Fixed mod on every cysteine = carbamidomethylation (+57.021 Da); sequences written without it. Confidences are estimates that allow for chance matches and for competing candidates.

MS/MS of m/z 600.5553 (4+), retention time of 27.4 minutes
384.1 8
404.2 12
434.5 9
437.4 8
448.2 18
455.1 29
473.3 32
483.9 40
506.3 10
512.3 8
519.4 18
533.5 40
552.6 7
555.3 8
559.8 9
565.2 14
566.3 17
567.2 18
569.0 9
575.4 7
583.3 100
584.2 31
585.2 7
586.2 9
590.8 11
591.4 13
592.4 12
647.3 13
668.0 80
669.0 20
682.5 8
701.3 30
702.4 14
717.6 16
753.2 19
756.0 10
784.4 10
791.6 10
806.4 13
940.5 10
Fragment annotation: y13++ = 668.0; b8++ = 483.9; b9++ = 533.5; b5+ = 701.3; y15++ = 753.2; y5+ = 519.4; b7++ = 448.2; y14++ = 717.6; b5+ iso1 = 702.4; y6+ = 647.3; y4+ = 404.2; y9+ = 940.5; y7+ = 784.4
Best candidate: RHYEDGHAVPALLGVHQDATGR
How sure: confident, 99%
PTMs: none | Chemical formula: C103H159N35O32 | Calculated mass: 2398.1890 Da | Bond coverage: 9 of 21 | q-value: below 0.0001 | Protein's organism: Cutibacterium granulosum | Order not fixed by the main ion series: R1-D5, G6-H7, P10-L13, G14-V15, A19-R22

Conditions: The sample was taken from Cutibacterium granulosum DSM 20700. Cleaved with trypsin. The peptide ions were fragmented by CID; the mass spectrometer was Orbitrap Fusion Lumos. Fragment tolerance: 0.5 m/z.